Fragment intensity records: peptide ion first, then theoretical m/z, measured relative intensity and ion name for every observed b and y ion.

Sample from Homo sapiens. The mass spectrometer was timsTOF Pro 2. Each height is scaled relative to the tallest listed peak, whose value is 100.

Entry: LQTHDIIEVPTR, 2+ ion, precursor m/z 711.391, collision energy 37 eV
(1180.632,35) y10
(1079.584,19) y9
(1049.563,29) b9
(950.494,82) b8
(942.525,38) y8
(827.499,56) y7
(821.452,72) b7
(714.414,100) y6
(708.367,36) b6
(601.330,38) y5
(595.283,53) b5
(480.257,46) b4
(472.288,91) y4
(373.219,94) y3
(343.198,59) b3

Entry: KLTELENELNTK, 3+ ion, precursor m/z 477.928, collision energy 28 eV
(1184.616,11) b10
(957.489,29) b8
(847.416,20) y7
(828.446,51) b7
(718.373,61) y6
(714.403,79) b6
(604.330,46) y5
(585.361,92) b5
(545.275,26) y9^2+
(475.287,62) y4
(472.277,87) b4
(424.211,65) y7^2+
(362.203,48) y3
(343.234,100) b3
(248.160,46) y2

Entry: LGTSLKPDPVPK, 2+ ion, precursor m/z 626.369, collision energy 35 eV
(1081.625,14) y10
(1008.572,22) b10
(980.578,3) y9
(893.545,9) y8
(812.451,100) b8
(780.461,26) y7
(652.366,51) y6
(600.372,48) b6
(472.277,63) b5
(440.287,89) y4
(359.193,48) b4
(343.234,58) y3
(244.166,70) y2

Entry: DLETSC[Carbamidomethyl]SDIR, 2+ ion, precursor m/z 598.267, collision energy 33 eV
(967.415,45) y8
(838.372,59) y7
(737.325,69) y6
(650.293,67) y5
(546.241,29) b5
(490.262,94) y4
(403.230,100) y3
(358.161,63) b3
(288.203,53) y2

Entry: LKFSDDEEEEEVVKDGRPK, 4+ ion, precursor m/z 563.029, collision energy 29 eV
(898.547,22) y8
(887.411,38) y15^2+
(835.383,40) b7
(799.478,35) y7
(772.384,62) y13^2+
(707.862,56) y12^2+
(706.341,34) b6
(700.410,32) y6
(643.341,35) y11^2+
(591.314,23) b5
(578.820,32) y10^2+
(572.315,53) y5
(514.298,37) y9^2+
(476.287,33) b4
(457.288,46) y4
(400.243,100) y7^2+
(353.674,49) b6^2+
(242.186,43) b2

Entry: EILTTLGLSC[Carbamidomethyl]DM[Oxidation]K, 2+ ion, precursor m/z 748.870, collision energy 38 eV
(1141.523,64) y10
(939.427,100) y8
(826.343,55) y7
(769.322,27) y6
(728.419,49) b7
(656.238,79) y5
(569.206,46) y4
(356.218,71) b3
(243.134,43) b2

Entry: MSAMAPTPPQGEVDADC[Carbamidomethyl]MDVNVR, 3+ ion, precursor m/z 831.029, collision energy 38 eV
(1479.620,14) y13
(1293.556,10) y11
(1198.523,8) b12
(1194.488,21) y10
(1180.519,27) y22^2+
(1101.485,25) y20^2+
(1079.461,23) y9
(1069.480,19) b11
(1012.459,25) b10
(1008.424,23) y8
(1000.446,20) y18^2+
(901.396,52) y16^2+
(893.397,11) y7
(852.869,27) y15^2+
(787.348,23) b8
(740.314,29) y13^2+
(733.366,40) y6
(711.803,28) y12^2+
(690.295,100) b7
(602.326,54) y5
(589.247,28) b6
(540.234,33) y9^2+
(492.194,45) b5
(487.299,47) y4
(447.202,35) y7^2+
(421.157,26) b4
(388.230,47) y3
(290.117,28) b3

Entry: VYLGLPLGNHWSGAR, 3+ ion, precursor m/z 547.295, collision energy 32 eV
(1207.633,36) y11
(1094.549,74) y10
(997.496,35) y9
(884.412,34) y8
(827.391,31) y7
(713.348,42) y6
(689.373,35) y13^2+
(632.831,35) y12^2+
(576.289,61) y5
(547.778,100) y10^2+
(499.252,68) y9^2+
(442.710,55) y8^2+
(433.245,42) b4
(303.178,58) y3

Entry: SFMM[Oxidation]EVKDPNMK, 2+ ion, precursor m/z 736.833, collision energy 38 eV
(1195.512,54) b10
(1107.517,51) y9
(984.417,36) b8
(960.482,52) y8
(869.390,36) b7
(831.439,53) y7
(732.371,76) y6
(642.226,30) b5
(604.276,84) y5
(513.184,38) b4
(489.249,63) y4
(392.196,100) y3
(366.148,87) b3

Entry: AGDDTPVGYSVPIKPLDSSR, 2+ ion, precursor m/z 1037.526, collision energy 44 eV
(1418.764,86) y13
(1400.706,67) b14
(1272.611,35) b13
(1062.474,70) b11
(1012.579,100) y9
(674.347,56) y6
(349.183,64) y3

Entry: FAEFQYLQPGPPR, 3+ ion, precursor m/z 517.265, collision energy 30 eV
(927.505,41) y8
(899.430,55) b7
(786.346,49) b6
(651.357,38) y6
(623.282,33) b5
(523.299,100) y5
(495.224,21) b4
(426.246,62) y4
(369.224,38) y3
(348.155,50) b3